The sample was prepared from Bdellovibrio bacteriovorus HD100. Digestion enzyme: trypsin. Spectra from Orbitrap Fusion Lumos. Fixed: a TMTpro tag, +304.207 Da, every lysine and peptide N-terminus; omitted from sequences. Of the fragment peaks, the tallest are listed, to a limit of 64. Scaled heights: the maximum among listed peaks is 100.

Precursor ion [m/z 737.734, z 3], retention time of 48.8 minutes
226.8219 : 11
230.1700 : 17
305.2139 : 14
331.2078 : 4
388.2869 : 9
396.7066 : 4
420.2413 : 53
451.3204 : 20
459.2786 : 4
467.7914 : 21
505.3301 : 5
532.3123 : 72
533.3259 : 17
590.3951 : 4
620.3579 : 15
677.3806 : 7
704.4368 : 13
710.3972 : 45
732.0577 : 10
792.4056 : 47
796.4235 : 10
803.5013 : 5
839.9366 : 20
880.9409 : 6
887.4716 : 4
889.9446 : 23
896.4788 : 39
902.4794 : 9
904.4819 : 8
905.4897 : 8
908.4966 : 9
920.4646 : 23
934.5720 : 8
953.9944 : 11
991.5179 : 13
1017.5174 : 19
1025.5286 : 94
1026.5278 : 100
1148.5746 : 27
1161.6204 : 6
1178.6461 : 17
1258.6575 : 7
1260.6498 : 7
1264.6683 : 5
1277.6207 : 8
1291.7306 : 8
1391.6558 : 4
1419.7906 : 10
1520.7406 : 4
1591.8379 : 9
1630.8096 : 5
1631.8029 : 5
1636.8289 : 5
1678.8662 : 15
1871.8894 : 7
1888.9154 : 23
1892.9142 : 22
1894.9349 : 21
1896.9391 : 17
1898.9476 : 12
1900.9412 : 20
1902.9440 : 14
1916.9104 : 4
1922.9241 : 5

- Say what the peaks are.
  451.3204 = y1 +K; 934.5720 = y5; 467.7914 = y5^2; 532.3123 = y6^2 +E; 1178.6461 = y7 +D; 1291.7306 = y8 +I; 1419.7906 = y9 +Q; 710.3972 = y9^2; 1591.8379 = y11 +GD; 796.4235 = y11^2; 1678.8662 = y12 +S; 839.9366 = y12^2; 896.4788 = y13^2 +I; 420.2413 = b1 +D; 533.3259 = b2 +I; 620.3579 = b3 +S; 677.3806 = b4 +G; 792.4056 = b5 +D; 920.4646 = b6 +Q; 1148.5746 = b8 +ID; 1277.6207 = b9 +E; 1391.6558 = b10 +N; 880.9409 = b13^2 +VNR; 590.3951 = y2-NH3; 704.4368 = y3-NH3; 803.5013 = y4-NH3; 459.2786 = y5-NH3^2; 1161.6204 = y7-NH3; 887.4716 = y13-H2O^2; 505.3301 = a2; 732.0577 = prec-NH3^3; 305.2139 = intact tag

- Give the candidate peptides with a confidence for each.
  1) DISGDQIDENVNRK 99%

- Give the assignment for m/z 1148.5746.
  What appears at m/z 1148.5746 is b8, namely the first 8 residues (DISGDQID), charge 1+.

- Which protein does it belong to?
  Tetratricopeptide repeat protein (Bd0831, Q6MPL8), residues 483 to 496.

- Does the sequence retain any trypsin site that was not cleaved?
  The number of missed sites is 1: after R13.